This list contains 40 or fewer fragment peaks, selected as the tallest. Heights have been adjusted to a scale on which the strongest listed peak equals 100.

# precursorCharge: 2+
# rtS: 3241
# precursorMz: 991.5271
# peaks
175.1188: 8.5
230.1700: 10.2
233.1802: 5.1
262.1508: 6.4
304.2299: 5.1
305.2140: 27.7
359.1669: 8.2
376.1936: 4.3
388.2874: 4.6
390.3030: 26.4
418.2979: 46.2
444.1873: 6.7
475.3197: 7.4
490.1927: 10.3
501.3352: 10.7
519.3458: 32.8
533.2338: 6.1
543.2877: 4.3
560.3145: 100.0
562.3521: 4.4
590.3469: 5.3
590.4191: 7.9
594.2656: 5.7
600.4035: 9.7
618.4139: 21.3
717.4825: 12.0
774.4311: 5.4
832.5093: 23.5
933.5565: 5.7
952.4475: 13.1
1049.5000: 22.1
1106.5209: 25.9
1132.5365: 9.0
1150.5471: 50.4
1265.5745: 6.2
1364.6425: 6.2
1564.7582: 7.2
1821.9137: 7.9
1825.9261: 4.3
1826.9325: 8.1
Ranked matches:
  [TMTpro]-LTVVDTPGYGDAINSR | 0.99
PTMs: a TMTpro tag on the N-terminus
Elemental formula: C80[13C]7H141N21[15N]2O29
Monoisotopic mass: 1981.0441 Da
Precursor mass error: -2.3 ppm
Matched intensity: 81%
Bonds covered: 11 of 15
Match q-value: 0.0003
Precursor neutral mass: 1981.040 Da
Order not fixed by the main ion series: G8-D11, A12-I13
Identified fragments: 560.3145 [y5+], 1150.5471 [y11+], 418.2979 [b1+], 519.3458 [b2+], 305.2140 [intact tag], 390.3030 [a1+], 832.5093 [b5+], 1049.5000 [y10+], 618.4139 [b3+], 952.4475 [y9+], 717.4825 [b4+], 501.3352 [b2-H2O+], 490.1927 [int. PGYGD], 600.4035 [b3-H2O+], 1132.5365 [y11-H2O+], 175.1188 [y1+], 359.1669 [y3-NH3+], 590.4191 [a3+], 1564.7582 [y15+], 262.1508 [y2+], 1265.5745 [y12+], 1364.6425 [y13+], 933.5565 [b6+], 543.2877 [y5-NH3+], 376.1936 [y3+]

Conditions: The specimen is from Rattus norvegicus. The sample: material: whole brain. Digestion protease: trypsin. For these measurements the instrument was Orbitrap Fusion and fragmentation was done by HCD.